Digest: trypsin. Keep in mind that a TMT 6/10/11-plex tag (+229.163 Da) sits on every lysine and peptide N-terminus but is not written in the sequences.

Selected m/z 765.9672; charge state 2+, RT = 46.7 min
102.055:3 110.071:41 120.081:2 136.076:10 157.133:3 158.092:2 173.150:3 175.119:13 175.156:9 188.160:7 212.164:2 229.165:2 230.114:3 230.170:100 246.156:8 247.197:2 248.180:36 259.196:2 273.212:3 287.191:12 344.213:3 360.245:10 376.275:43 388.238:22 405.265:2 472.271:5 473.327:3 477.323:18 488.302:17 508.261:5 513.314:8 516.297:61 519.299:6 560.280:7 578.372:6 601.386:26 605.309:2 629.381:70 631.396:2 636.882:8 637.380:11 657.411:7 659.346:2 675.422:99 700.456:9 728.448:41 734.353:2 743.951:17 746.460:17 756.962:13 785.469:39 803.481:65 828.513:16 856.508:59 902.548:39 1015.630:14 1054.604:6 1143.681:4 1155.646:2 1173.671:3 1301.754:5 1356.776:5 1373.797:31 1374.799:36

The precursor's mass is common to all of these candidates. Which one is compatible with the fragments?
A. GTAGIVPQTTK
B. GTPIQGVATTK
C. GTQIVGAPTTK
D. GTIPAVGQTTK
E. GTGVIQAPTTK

Answer: C (GTQIVGAPTTK).

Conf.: 99%
Matched peaks: 230.114 [int TQ] | 230.170 [cleaved tag] | 259.196 [a1] | 287.191 [b1] | 360.245 [a2] | 376.275 [y1] | 388.238 [b2] | 477.323 [y2] | 488.302 [a3] | 516.297 [b3] | 578.372 [y3] | 601.386 [a4] | 629.381 [b4] | 657.411 [y4-18] | 675.422 [y4] | 700.456 [a5] | 728.448 [b5] | 746.460 [y5] | 756.962 [parent-18^2] | 785.469 [b6] | 803.481 [y6] | 828.513 [a7] | 856.508 [b7] | 902.548 [y7] | 1015.630 [y8] | 1054.604 [b9] | 1143.681 [y9] | 1155.646 [b10]